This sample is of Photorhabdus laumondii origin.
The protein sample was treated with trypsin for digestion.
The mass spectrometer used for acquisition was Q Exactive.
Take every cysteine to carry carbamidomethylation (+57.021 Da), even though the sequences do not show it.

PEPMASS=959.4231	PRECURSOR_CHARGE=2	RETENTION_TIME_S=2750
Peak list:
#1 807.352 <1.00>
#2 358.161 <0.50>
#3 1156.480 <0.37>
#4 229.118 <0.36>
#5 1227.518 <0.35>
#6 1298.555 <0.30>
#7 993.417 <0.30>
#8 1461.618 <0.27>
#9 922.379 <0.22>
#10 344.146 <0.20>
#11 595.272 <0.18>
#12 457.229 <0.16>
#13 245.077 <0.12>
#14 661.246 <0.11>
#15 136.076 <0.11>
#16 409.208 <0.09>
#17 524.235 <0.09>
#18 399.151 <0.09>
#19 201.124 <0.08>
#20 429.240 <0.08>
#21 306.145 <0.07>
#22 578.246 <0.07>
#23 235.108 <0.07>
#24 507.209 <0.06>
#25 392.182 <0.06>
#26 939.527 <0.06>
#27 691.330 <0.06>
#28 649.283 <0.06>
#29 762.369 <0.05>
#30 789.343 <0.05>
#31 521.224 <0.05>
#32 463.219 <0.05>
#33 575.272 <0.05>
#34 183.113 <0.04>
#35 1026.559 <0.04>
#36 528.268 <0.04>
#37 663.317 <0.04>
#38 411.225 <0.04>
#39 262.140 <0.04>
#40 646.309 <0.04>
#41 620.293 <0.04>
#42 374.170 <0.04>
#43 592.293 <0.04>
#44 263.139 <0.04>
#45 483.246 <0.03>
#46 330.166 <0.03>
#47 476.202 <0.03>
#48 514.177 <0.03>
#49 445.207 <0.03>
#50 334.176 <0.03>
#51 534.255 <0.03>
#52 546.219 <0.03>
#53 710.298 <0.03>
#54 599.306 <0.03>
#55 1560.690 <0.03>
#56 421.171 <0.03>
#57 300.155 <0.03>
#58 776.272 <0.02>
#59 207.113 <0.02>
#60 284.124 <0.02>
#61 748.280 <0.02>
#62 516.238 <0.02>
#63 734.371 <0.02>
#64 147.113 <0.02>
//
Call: LDEVYAAYADPDADFDK (confidence 99%)
Mods: none
Precursor mass error: +0.0 ppm
Matched intensity: 88%
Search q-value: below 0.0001
From protein: Energy-dependent translational throttle protein EttA (ettA, A0A6L9JRA0)
Location: 104-120
Protein's organism: Photorhabdus laumondii
Stretches of unproven order: L1-D2
Marked peaks: 136.076 imm(Y); 147.113 y1; 201.124 a2; 207.113 int. YA-CO; 229.118 b2; 235.108 int. YA; 245.077 int. DE; 262.140 y2; 263.139 int. VY; 284.124 int. ADP; 306.145 int. YAA; 330.166 a3; 334.176 int. VYA; 344.146 int. DEV; 358.161 b3; 392.182 y3-NH3; 399.151 int. ADPD; 409.208 y3; 421.171 int. AYAD; 429.240 a4; 457.229 b4; 463.219 int. EVYA; 507.209 y4-NH3; 524.235 y4; 546.219 int. PDADF; 578.246 y5-NH3; 592.293 a5; 595.272 y5; 620.293 b5; 661.246 int. PDADFD; 691.330 b6; 710.298 y6; 734.371 a7; 762.369 b7; 789.343 y7-H2O; 807.352 y7; 922.379 y8; 993.417 y9; 1156.480 y10; 1227.518 y11; 1298.555 y12; 1461.618 y13; 1560.690 y14